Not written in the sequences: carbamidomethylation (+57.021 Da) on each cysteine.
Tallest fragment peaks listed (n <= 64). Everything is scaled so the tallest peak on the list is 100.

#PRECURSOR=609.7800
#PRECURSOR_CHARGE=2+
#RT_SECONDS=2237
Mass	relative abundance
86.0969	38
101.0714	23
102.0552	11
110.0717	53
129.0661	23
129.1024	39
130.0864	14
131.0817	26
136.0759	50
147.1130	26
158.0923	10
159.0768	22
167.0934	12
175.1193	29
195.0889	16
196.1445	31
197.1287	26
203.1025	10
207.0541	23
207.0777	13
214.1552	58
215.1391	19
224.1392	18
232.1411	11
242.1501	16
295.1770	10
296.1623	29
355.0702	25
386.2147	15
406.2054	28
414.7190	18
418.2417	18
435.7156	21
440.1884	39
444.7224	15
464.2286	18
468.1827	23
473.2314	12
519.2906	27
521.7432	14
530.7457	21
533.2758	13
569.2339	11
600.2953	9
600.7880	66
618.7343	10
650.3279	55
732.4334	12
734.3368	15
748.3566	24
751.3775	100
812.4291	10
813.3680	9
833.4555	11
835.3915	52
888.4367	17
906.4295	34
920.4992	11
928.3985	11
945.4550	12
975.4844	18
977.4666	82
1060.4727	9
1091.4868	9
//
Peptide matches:
1. SADGHTMLSSGR: confident, 99%
PTMs: none | Molecular formula: C47H79N17O19S | Calculated monoisotopic mass: 1217.5459 Da | Precursor error: -0.4 ppm | Source protein: Transducin beta-like protein 3 (TBL3, Q12788) | Taxon: Homo sapiens | Measured neutral mass: 1217.545 Da | Order not shown by the fragments: S1-A2
Interpreted peaks:
86.0969: imm L/I
110.0717: imm H
131.0817: a2
158.0923: y1-NH3
159.0768: b2
175.1193: y1
232.1411: y2
406.2054: y4
435.7156: y8-H2O 2+
440.1884: a5
444.7224: y8 2+
464.2286: y9-H2O 2+
468.1827: b5
473.2314: y9 2+
519.2906: y5
521.7432: y10-H2O 2+
530.7457: y10 2+
569.2339: b6
650.3279: y6
751.3775: y7
813.3680: b8
888.4367: y8
945.4550: y9
1060.4727: y10

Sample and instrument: The sample comes from Homo sapiens. Experimental condition: strain: OVISE; material: cultured cells; genotype: ARID1A mutant with tet-inducible wild-type ARID1A; treatment: vehicle (DMSO); time: 96 h; medium: RPMI 1640 with 10% fetal calf serum. The method of fragmentation was HCD.